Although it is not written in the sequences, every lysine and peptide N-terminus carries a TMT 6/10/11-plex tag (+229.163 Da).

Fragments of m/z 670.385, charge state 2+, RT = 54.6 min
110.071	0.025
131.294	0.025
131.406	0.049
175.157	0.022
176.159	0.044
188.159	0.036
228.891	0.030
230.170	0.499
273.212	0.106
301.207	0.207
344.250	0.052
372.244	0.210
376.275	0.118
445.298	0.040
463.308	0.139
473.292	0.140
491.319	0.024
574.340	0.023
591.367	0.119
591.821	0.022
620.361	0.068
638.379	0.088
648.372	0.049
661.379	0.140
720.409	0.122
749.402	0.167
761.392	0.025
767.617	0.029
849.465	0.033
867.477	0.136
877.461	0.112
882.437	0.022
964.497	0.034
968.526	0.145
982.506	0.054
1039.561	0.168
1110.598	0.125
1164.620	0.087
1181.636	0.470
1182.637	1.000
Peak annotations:
y1: 376.28
y2: 463.31
y3: 591.37
y4: 720.41
y5: 867.48
y6: 968.53
y7: 1039.56
b1: 301.21
b2: 372.24
b3: 473.29
b4: 620.36
b5: 749.40
b6: 877.46
b7: 964.50
y3-NH3: 574.34
y5-H2O: 849.47
a1: 273.21
a2: 344.25
a3: 445.30
p-H2O++: 661.38
whole tag: 230.17
Proposed peptide: AATFEQSK - 0.99
Formula: C54[13C]8H100N12[15N]2O18 | Calculated mass: 1338.7549 Da | Intensity explained: 55% | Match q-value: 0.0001 | Source protein: ATP-dependent zinc metalloprotease FtsH (ftsH, A0A179XEP5) | Residues: 645-652 | Neutral mass: 1338.755 Da | Order not fixed by the main ion series: none

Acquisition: Biological source: Lacticaseibacillus rhamnosus. Experimental condition: strain: BS-Pro-8 (KCTC 15876BP); material: bacterial vesicles (extracellular vesicles and cell-derived vesicles, pooled); method: TMT 6-plex, nano-LC C18, Orbitrap Exploris 480; tmt channels: extracellular vesicles and cell-derived vesicles. Protein digestion was performed with trypsin. Fragmentation was carried out by HCD.